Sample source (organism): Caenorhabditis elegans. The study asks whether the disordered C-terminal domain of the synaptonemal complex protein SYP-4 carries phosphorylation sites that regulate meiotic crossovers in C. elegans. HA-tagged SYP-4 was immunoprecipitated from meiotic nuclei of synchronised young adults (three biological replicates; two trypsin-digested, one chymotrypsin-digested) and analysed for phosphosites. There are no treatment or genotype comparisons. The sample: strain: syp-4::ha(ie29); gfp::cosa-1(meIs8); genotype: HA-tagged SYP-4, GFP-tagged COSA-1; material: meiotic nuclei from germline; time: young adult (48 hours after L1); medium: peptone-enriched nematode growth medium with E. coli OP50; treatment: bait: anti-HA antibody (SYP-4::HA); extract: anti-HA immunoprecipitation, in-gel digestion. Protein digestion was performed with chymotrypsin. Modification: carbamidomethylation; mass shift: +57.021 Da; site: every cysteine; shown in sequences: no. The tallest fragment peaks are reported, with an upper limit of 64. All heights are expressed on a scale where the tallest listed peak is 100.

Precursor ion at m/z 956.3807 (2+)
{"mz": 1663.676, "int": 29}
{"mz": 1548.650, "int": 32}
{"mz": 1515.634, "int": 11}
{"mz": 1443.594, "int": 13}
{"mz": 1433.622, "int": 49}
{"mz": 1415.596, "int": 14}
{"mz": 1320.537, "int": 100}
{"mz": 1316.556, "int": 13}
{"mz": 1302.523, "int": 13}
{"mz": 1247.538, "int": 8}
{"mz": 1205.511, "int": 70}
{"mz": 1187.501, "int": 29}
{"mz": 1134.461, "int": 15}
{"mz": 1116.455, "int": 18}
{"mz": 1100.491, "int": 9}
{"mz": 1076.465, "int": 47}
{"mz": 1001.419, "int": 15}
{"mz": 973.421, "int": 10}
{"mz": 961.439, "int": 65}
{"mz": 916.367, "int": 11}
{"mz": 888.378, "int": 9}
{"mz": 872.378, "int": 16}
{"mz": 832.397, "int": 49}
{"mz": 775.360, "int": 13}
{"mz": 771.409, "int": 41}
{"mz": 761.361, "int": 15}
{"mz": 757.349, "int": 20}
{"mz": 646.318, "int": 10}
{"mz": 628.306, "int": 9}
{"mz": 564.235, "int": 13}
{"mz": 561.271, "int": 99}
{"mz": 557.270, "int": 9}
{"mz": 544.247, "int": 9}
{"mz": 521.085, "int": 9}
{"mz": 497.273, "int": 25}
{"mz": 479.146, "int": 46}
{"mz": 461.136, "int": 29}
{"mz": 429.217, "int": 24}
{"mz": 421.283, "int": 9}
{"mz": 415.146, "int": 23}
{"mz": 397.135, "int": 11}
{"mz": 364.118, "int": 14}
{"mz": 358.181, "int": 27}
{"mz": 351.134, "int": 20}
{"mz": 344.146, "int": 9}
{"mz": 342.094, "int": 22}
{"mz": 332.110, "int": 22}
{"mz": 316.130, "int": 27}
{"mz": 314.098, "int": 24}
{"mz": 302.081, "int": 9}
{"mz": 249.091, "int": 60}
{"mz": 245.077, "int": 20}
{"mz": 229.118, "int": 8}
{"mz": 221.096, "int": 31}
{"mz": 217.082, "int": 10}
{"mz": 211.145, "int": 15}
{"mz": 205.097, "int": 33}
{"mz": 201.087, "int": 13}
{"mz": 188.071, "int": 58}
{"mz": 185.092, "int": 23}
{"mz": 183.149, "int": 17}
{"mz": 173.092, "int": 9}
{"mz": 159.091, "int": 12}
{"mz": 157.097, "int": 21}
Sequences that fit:
#1 M(ox)TDDLDEDEARAEAEW, 99%
Mods: oxidation on M1
Molecular formula: C77H114N20O35S
Explained intensity: 59%
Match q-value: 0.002
Protein: Spermatocyte protein spe-11 (spe-11, P54217)
Position in protein: 176-191
Explained peaks: y1 (205.097); y6 (761.361); y7 (832.397); y8 (961.439); y9 (1076.465); y10 (1205.511); y11 (1320.537); y12 (1433.622); y13 (1548.650); y14 (1663.676); b2 (249.091); b3 (364.118); b4 (479.146); y2-H2O (316.130); y10-H2O (1187.501); y11-H2O (1302.523); b2-CH4SO (185.092); b4-CH4SO (415.146); b4-H2O (461.136); b13-CH4SO (1443.594); a2 (221.096); internal EA-CO (173.092); internal EA (201.087); internal TD (217.082); internal DL (229.118); internal DE (245.077); internal TDD-H2O (314.098); internal TDD (332.110); internal DDL (344.146); Imm-W (159.091)